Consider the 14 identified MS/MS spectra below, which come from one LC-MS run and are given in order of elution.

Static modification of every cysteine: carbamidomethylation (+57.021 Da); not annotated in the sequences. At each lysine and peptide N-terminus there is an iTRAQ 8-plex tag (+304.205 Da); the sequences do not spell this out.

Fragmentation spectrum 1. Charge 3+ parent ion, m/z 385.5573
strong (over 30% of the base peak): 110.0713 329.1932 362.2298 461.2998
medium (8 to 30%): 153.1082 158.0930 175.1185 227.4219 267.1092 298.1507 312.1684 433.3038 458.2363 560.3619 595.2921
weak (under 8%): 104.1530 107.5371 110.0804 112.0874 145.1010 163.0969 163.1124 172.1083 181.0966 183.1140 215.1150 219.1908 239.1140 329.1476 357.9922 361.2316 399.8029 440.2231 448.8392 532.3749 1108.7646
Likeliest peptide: GVVHEPGR
Match confidence: very strong
Close rivals: none
Backbone bonds with an ion: 6 of 7
Precursor neutral mass: 1153.650 Da
Peak labels: 110.0713 imm. H, 362.2298 b1, 329.1932 y3, 461.2998 b2, 175.1185 y1, 433.3038 a2, 560.3619 b3, 298.1507 y5^2, 267.1092 internal HE, 595.2921 y5, 312.1684 y3-NH3, 458.2363 y4, 158.0930 y1-NH3, 239.1140 internal HE-CO, 112.0874 imm. R-NH3, 440.2231 y4-H2O, 215.1150 y2-NH3, 532.3749 a3

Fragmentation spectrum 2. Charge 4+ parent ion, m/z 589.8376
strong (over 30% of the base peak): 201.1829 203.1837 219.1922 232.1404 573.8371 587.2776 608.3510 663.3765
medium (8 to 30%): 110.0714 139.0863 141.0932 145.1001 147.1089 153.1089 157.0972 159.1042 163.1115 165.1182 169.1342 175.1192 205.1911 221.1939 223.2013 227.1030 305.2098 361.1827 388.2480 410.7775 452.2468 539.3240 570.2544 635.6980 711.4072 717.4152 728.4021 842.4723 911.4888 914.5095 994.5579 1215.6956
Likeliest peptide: M[Oxidation]KQEPVKPEEGR
Match confidence: very strong
Close rivals: none
Backbone bonds with an ion: 6 of 11
Precursor neutral mass: 2355.321 Da
Peak labels: 587.2776 y5, 608.3510 y8^2, 573.8371 parent-CH4SO^4, 232.1404 y2, 361.1827 y3, 305.2098 whole tag, 175.1192 y1, 1215.6956 y8, 452.2468 b1, 635.6980 y11^3, 570.2544 y5-NH3

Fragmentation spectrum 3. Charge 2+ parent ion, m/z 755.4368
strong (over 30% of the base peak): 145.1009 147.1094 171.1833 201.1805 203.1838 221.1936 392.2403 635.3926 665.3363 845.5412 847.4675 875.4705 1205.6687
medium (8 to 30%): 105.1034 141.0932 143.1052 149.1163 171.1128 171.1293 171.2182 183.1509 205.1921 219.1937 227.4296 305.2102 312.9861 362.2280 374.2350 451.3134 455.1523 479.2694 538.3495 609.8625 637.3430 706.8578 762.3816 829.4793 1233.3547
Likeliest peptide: SSGEPLPSK
Match confidence: very strong
Close rivals: none
Backbone bonds with an ion: 7 of 8
Precursor neutral mass: 1508.859 Da
Peak labels: 635.3926 y3, 665.3363 b4, 875.4705 b6, 392.2403 b1, 845.5412 y5, 637.3430 a4, 305.2102 whole tag, 762.3816 b5, 479.2694 b2, 451.3134 y1, 538.3495 y2

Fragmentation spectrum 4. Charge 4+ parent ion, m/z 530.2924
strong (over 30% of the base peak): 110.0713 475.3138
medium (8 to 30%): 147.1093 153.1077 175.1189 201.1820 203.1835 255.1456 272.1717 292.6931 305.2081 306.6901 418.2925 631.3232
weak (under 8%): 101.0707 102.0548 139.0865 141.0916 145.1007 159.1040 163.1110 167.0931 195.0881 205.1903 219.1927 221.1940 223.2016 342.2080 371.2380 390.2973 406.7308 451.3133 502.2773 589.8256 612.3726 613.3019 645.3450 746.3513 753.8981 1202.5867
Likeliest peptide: LGHAEQKDEMVPR
Match confidence: very strong
Close rivals: none
Backbone bonds with an ion: 12 of 12
Precursor neutral mass: 2117.140 Da
Peak labels: 110.0713 imm. H, 475.3138 b2, 306.6901 b3^2, 418.2925 b1, 272.1717 y2, 255.1456 y2-NH3, 631.3232 y5, 175.1189 y1, 746.3513 y6, 167.0931 internal GH-CO, 342.2080 b4^2, 502.2773 y4, 406.7308 b5^2, 195.0881 internal GH, 390.2973 a1, 753.8981 y10^2, 101.0707 imm. Q, 612.3726 b3, 102.0548 imm. E, 645.3450 y8-NH3^2, 613.3019 y5-H2O, 589.8256 y7^2, 371.2380 y3

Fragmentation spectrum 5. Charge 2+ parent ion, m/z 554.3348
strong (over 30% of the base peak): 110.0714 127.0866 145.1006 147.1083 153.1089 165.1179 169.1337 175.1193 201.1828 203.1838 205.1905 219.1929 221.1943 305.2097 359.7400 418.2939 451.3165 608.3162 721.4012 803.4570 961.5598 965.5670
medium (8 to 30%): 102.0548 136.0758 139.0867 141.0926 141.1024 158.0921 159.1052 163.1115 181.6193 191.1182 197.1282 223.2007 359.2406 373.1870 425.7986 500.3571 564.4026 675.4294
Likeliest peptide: SSELLVR
Match confidence: strong
Close rivals: none
Backbone bonds with an ion: 3 of 6
Precursor neutral mass: 1106.655 Da
Peak labels: 175.1193 y1, 608.3162 b3, 721.4012 b4, 102.0548 imm. E, 500.3571 y4, 158.0921 y1-NH3

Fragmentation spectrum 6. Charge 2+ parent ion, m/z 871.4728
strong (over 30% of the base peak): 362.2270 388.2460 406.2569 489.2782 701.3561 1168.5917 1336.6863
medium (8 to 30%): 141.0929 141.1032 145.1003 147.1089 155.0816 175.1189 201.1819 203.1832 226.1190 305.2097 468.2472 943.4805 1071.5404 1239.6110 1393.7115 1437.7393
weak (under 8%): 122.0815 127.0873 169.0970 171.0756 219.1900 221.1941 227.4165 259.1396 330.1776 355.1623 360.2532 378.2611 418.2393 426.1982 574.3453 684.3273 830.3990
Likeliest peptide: TPAPGALEPDAAATR
Match confidence: very strong
Close rivals: none
Backbone bonds with an ion: 9 of 14
Protein match: Refilin B (RFLNB, A0A452G8J6)
Location: 53-67
Precursor neutral mass: 1740.931 Da
Peak labels: 1336.6863 y14, 489.2782 y5, 701.3561 y7, 1168.5917 y12, 406.2569 b1, 175.1189 y1, 226.1190 internal APG, 468.2472 internal PGALE, 141.1032 internal PA-CO, 305.2097 whole tag, 943.4805 y9, 1071.5404 y11, 155.0816 internal PG, 684.3273 y7-NH3, 830.3990 y8, 574.3453 b3, 418.2393 y4, 355.1623 internal PDAA, 378.2611 a1, 259.1396 y2-NH3, 169.0970 internal PA, 330.1776 y3-NH3, 426.1982 internal PDAAA, 127.0873 internal PG-CO

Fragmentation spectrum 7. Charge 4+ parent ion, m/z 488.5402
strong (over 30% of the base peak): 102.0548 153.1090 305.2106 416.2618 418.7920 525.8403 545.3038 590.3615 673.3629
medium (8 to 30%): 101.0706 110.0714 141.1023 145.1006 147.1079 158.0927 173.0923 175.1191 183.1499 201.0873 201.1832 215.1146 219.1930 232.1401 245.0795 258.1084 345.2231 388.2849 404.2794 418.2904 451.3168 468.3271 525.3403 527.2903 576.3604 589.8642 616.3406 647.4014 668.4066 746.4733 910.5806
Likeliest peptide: VKVDEVGAEALGR
Match confidence: very strong
Close rivals: none
Backbone bonds with an ion: 12 of 12
Precursor neutral mass: 1950.132 Da
Peak labels: 525.8403 b4^2, 418.7920 b2^2, 673.3629 y7, 416.2618 y4, 590.3615 b5^2, 305.2106 whole tag, 102.0548 imm. E, 545.3038 y5, 345.2231 y3, 232.1401 y2, 404.2794 b1, 175.1191 y1, 616.3406 y6, 468.3271 b3^2, 647.4014 internal KVD, 258.1084 internal GAE, 201.0873 internal AE, 158.0927 y1-NH3, 215.1146 y2-NH3, 173.0923 internal AE-CO, 668.4066 b7^2, 527.2903 y5-H2O

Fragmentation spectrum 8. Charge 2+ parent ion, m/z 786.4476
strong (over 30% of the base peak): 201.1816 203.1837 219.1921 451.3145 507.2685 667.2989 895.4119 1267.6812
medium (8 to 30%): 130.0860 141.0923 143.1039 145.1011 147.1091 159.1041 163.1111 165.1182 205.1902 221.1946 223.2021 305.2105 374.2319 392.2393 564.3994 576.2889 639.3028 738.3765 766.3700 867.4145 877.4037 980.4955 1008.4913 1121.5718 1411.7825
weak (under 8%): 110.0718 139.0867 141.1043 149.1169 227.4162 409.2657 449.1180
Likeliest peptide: SDCVEILK
Match confidence: very strong
Close rivals: none
Backbone bonds with an ion: 7 of 7
Precursor neutral mass: 1570.881 Da
Peak labels: 895.4119 b5, 507.2685 b2, 451.3145 y1, 667.2989 b3, 1008.4913 b6, 766.3700 b4, 564.3994 y2, 738.3765 a4, 392.2393 b1, 1121.5718 b7, 867.4145 a5, 639.3028 a3, 305.2105 whole tag, 980.4955 a6, 877.4037 b5-H2O

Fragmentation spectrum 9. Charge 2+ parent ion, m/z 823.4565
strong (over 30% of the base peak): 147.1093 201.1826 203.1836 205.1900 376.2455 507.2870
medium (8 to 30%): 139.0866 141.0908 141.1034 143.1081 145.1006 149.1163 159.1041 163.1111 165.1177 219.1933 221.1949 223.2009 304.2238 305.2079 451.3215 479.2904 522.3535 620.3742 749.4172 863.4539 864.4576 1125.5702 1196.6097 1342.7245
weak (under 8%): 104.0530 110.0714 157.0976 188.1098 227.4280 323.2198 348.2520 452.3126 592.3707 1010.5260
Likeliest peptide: AMIENFNAK
Match confidence: very strong
Close rivals: none
Backbone bonds with an ion: 8 of 8
Precursor neutral mass: 1644.898 Da
Peak labels: 376.2455 b1, 507.2870 b2, 451.3215 y1, 479.2904 a2, 620.3742 b3, 863.4539 b5, 749.4172 b4, 522.3535 y2, 592.3707 a3, 104.0530 imm. M, 348.2520 a1, 1010.5260 b6

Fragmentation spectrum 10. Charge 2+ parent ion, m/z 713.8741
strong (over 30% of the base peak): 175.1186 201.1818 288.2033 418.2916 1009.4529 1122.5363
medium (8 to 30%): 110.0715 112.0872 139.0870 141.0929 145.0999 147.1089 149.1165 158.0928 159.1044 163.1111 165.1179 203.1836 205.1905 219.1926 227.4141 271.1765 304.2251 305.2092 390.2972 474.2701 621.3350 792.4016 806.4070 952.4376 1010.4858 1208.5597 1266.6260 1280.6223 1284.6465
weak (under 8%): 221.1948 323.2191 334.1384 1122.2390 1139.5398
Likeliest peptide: IGCGNFGELR
Match confidence: very strong
Close rivals: none
Backbone bonds with an ion: 8 of 9
Precursor neutral mass: 1425.734 Da
Peak labels: 1122.5363 b8-NH3, 1009.4529 y9, 175.1186 y1, 288.2033 y2, 418.2916 b1, 158.0928 y1-NH3, 792.4016 y7, 621.3350 y5, 271.1765 y2-NH3, 952.4376 y8, 474.2701 y4, 1010.4858 b7, 112.0872 imm. R-NH3, 806.4070 b5, 390.2972 a1, 334.1384 internal FGE, 1139.5398 b8

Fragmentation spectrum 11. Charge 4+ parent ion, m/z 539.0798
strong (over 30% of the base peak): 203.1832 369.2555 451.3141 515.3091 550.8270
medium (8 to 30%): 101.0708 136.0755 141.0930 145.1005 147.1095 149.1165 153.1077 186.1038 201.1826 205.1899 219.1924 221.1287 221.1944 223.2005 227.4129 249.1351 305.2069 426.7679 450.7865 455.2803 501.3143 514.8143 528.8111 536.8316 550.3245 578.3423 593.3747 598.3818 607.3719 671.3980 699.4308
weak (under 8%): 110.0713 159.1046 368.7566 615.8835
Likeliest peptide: KYEAIQLTFK
Match confidence: very strong
Close rivals: none
Backbone bonds with an ion: 9 of 9
Precursor neutral mass: 2152.290 Da
Peak labels: 550.8270 b4^2, 515.3091 b3^2, 451.3141 y1, 369.2555 b1^2, 598.3818 y2, 607.3719 b5^2, 101.0708 imm. Q, 450.7865 b2^2, 671.3980 b6^2, 136.0755 imm. Y, 699.4308 y3

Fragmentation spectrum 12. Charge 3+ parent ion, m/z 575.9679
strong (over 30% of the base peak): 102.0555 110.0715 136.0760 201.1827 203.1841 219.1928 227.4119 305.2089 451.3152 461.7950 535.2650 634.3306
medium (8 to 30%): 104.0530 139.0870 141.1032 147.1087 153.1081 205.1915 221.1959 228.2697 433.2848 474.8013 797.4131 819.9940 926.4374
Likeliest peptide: DDVYEAFMK
Match confidence: very strong
Close rivals: none
Backbone bonds with an ion: 4 of 8
Precursor neutral mass: 1724.882 Da
Peak labels: 136.0760 imm. Y, 451.3152 y1, 634.3306 b3, 535.2650 b2, 102.0555 imm. E, 305.2089 whole tag, 926.4374 b5, 104.0530 imm. M

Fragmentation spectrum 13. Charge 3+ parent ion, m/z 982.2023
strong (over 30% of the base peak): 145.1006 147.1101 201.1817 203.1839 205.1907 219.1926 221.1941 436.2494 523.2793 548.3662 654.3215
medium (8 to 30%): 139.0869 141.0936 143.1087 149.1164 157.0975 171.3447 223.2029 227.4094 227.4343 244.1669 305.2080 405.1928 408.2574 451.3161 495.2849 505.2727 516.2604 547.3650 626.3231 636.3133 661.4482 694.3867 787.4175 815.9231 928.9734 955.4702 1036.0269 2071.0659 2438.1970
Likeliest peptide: MSMPGFKGEGPEVDVNLPK
Match confidence: very strong
Close rivals: none
Backbone bonds with an ion: 12 of 18
Precursor neutral mass: 2943.585 Da
Peak labels: 548.3662 y2, 436.2494 b1, 654.3215 b3, 523.2793 b2, 626.3231 a3, 505.2727 b2-H2O, 451.3161 y1, 636.3133 b3-H2O, 1036.0269 b14^2, 955.4702 b6, 495.2849 a2, 928.9734 b12^2, 787.4175 b9^2, 408.2574 a1, 815.9231 b10^2, 2071.0659 b14, 661.4482 y3, 694.3867 b7^2

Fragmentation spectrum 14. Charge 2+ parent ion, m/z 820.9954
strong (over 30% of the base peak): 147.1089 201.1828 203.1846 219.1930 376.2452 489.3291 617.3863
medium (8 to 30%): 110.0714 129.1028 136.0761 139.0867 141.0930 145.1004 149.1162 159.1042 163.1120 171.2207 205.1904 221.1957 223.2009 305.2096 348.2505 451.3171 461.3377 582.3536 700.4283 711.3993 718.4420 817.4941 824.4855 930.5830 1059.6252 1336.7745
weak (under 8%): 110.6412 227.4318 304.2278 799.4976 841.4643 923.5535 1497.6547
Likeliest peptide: ALQTVIEMK
Match confidence: very strong
Close rivals: none
Backbone bonds with an ion: 8 of 8
Precursor neutral mass: 1639.976 Da
Peak labels: 376.2452 b1, 489.3291 b2, 617.3863 b3, 451.3171 y1, 817.4941 b5, 718.4420 b4, 305.2096 whole tag, 700.4283 b4-H2O, 582.3536 y2, 1059.6252 b7, 711.3993 y3, 348.2505 a1, 461.3377 a2, 824.4855 y4, 930.5830 b6, 923.5535 y5, 799.4976 b5-H2O

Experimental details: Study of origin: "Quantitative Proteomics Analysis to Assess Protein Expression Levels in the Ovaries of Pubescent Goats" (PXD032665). The sample under study is from Capra hircus. The sample: strain: Anhui white goat; material: ovary; itraq mix: prepubertal and pubertal ovaries. The protein sample was treated with trypsin for digestion. Instrument | Q Exactive HF.